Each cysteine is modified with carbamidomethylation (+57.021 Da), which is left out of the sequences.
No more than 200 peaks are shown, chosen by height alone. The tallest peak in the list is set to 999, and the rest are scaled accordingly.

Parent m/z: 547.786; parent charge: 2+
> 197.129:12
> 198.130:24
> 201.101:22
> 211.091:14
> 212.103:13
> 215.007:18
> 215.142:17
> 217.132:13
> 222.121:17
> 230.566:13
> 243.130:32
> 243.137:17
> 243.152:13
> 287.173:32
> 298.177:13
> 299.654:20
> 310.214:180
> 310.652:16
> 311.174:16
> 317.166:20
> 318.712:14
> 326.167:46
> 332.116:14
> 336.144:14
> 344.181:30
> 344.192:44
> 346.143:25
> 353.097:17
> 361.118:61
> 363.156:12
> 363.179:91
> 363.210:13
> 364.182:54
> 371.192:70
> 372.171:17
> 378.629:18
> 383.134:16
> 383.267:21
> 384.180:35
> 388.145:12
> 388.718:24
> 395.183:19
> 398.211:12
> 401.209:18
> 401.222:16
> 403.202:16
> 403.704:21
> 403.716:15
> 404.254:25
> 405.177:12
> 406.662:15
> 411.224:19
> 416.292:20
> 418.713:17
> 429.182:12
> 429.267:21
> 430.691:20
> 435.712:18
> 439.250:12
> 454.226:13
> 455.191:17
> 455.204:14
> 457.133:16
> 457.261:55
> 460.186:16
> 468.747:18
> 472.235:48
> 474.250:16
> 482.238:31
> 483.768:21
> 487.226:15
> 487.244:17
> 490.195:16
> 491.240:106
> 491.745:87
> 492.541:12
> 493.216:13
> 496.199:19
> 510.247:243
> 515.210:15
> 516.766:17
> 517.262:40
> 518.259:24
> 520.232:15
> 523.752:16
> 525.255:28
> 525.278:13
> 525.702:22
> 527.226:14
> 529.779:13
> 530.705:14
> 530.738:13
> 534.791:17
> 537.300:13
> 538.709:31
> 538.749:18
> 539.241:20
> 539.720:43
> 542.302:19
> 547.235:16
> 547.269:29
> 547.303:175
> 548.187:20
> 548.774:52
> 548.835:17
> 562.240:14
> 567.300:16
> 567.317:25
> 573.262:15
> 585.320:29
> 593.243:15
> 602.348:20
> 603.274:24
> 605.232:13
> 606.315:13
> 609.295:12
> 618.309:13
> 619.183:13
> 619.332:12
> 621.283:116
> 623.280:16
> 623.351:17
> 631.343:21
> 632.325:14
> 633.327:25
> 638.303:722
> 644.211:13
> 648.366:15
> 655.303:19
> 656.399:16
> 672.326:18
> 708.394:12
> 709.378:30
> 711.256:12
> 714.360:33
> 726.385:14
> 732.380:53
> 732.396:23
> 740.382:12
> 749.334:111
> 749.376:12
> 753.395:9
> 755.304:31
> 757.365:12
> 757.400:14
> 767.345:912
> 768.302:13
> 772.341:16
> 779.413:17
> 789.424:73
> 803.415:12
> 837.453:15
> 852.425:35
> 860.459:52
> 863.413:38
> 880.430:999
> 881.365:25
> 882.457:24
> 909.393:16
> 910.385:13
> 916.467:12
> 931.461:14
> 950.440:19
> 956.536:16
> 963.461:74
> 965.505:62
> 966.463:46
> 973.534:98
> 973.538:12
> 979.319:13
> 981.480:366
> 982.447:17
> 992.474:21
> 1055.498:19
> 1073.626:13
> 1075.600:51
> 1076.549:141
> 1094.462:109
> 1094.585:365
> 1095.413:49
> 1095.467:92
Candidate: ITLEQFGMR (prob. 0.99)
Modified residues: none; Elemental formula: C48H79N13O14S; Calculated monoisotopic mass: 1093.5590 Da; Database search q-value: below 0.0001; Protein's organism: Akkermansia muciniphila; Neutral mass: 1093.557 Da; Residues the ladder does not order: M8-R9
Annotation:
y7: 880.430
y6: 767.345
y5: 638.303
y8: 981.480
y4: 510.247
b3-H2O: 310.214
y5-NH3: 621.283
y6-H2O: 749.334
y8++: 491.240
y3: 363.179
y8++ 13C: 491.745
y8-H2O: 963.461
b7: 789.424
int LEQ: 371.192
b4: 457.261
int TLEQ: 472.235
int TLE-H2O: 326.167
y7-NH3: 863.413
y6++: 384.180
y8-H2O++: 482.238
int TLE: 344.181
b5: 585.320
b5-H2O: 567.317
int LEQF: 518.259
b6: 732.396
a4: 429.267
b2: 215.142
y4-NH3: 493.216
b2-H2O: 197.129
int EQF: 405.177
b4-H2O: 439.250

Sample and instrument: The biological material was derived from Akkermansia muciniphila ATCC BAA-835. Experimental condition: strain: ATCC BAA-835; treatment: monoculture; medium: BHI base medium; material: cell pellet; time: 24 h. Digestion enzyme: trypsin. Analysis was carried out on timsTOF Pro.